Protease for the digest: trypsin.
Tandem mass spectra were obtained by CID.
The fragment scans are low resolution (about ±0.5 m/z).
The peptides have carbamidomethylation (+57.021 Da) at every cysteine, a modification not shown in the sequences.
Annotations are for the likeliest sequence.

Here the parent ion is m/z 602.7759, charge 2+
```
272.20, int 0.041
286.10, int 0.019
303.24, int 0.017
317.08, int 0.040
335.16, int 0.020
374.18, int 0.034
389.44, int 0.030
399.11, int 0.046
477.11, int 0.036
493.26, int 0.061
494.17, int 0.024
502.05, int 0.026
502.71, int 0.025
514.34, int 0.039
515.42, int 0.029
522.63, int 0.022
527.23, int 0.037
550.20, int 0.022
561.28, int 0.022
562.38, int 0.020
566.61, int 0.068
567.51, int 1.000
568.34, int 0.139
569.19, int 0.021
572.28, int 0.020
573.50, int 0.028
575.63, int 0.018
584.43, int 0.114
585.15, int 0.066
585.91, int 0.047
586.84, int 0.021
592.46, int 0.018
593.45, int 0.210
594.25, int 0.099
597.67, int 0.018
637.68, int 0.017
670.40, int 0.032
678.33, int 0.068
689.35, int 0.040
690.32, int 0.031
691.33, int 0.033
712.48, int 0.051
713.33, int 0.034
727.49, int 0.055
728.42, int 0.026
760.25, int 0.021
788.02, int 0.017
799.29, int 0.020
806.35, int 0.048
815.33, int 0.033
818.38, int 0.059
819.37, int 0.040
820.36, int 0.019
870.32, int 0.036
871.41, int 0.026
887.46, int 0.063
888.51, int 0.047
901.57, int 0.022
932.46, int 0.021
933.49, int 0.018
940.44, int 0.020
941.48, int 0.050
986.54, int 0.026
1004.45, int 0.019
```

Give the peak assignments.
y3+ = 335.16 | y5+ = 493.26 | y5+ 13C = 494.17 | b5+ = 527.23 | b6-NH3+ = 567.51 | b6-NH3+ 13C = 568.34 | b6+ = 584.43 | precursor-H2O++ = 593.45 | y7+ = 678.33 | b7+ = 712.48 | y8+ = 806.35

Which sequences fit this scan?
DGLLQGQSASDN [99%]

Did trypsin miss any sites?
None.

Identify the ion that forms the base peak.
m/z 567.51, ion b6-NH3+, the first 6 residues (DGLLQG), charge 1+ after loss of ammonia.

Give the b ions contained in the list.
b5, b6 and b7.